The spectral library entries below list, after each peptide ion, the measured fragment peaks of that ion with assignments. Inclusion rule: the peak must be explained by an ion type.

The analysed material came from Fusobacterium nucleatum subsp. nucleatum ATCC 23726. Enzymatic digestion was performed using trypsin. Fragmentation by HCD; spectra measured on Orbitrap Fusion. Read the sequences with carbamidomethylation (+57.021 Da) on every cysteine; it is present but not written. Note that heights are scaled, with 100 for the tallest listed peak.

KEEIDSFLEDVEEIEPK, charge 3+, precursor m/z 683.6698
187.11/14.78 y3^2+
201.12/14.93 int(ID-CO)
215.14/13.68 int(EI-CO)
226.16/15.47 y2-H2O
229.12/18.74 int(ID)
243.13/19.20 int(EI)
244.17/100.00 y2
245.08/11.26 int(ED)
258.15/9.64 b2
259.09/23.22 int(EE)
344.15/10.82 int(EDV)
350.14/18.30 int(DSF)
355.20/55.57 y3-H2O
358.16/22.47 int(EID)
373.21/12.88 y3
473.19/13.62 int(EDVE)
486.29/14.28 y4
615.30/11.41 b5
615.34/13.55 y5
702.33/27.25 b6
744.38/42.85 y6
831.39/16.28 b7-H2O
843.45/12.38 y7
849.40/66.89 b7
958.47/29.17 y8
962.49/21.83 b8
1087.52/20.87 y9
1206.56/30.76 b10
How sure: 0.99

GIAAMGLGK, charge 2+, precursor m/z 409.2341
104.05/7.01 imm(M)
129.10/28.98 y1-H2O
130.09/15.87 y1-NH3
143.12/100.00 a2
147.11/24.39 y1
171.11/23.86 b2
186.12/8.07 y2-H2O
187.11/6.09 y2-NH3
189.07/4.95 int(MG)
204.13/30.74 y2
214.16/5.29 a3
242.15/9.89 b3
260.11/10.05 int(AMG)
317.22/8.71 y3
331.14/10.35 int(AAMG)
374.24/18.70 y4
505.28/11.22 y5
576.32/5.93 y6
647.36/7.97 y7
How sure: 0.99